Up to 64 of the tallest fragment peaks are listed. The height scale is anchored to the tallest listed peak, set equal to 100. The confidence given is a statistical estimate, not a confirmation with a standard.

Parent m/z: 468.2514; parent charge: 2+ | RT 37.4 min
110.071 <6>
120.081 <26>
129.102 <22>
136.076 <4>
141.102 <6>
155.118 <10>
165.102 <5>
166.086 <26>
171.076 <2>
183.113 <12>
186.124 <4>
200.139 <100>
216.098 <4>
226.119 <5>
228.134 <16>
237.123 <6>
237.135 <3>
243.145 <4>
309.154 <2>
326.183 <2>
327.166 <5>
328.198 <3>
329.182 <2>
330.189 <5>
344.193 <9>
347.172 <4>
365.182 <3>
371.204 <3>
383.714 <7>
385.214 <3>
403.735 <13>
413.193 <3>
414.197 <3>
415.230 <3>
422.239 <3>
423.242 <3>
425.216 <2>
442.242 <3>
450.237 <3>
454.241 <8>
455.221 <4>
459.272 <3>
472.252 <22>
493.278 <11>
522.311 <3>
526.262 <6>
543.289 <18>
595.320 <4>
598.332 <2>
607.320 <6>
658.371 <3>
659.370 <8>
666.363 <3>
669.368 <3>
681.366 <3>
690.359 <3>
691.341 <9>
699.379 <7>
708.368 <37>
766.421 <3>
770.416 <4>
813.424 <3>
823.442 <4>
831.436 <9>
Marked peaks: imm(F) = 120.081 | y(1)+ = 166.086 | a(2)+ = 200.139 | TN internal = 216.098 | b(2)+ = 228.134 | y(2)+ = 237.123 | NK internal = 243.145 | TNK-H2O internal = 326.183 | KQA internal = 328.198 | b(3)+ = 329.182 | TNK internal = 344.193 | y(3)-H2O+ = 347.172 | y(3)+ = 365.182 | NKQ internal = 371.204 | b(4)-H2O+ = 425.216 | NKQA internal = 442.242 | TNKQ internal = 472.252 | y(4)+ = 493.278 | y(5)+ = 607.320 | b(6)-H2O+ = 681.366 | y(6)-H2O+ = 690.359 | y(6)-NH3+ = 691.341 | b(6)+ = 699.379 | y(6)+ = 708.368 | b(7)+ = 770.416
Candidates:
  NITNKQAF [confident, 99%]
PTMs: none; Calculated monoisotopic mass: 934.4872 Da; Error: +1.1 ppm; Bonds covered: 6 of 7; Species: Homo sapiens; Residues whose order the peaks leave open: N1-I2

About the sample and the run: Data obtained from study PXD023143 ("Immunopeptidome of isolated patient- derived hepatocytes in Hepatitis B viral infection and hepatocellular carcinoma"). Taxon: Homo sapiens. Sample conditions: extract: HLA-I bound peptides (immunoprecipitation). The peptides were analyzed without enzymatic digestion. Spectra from Orbitrap Fusion Lumos, fragmentation method HCD.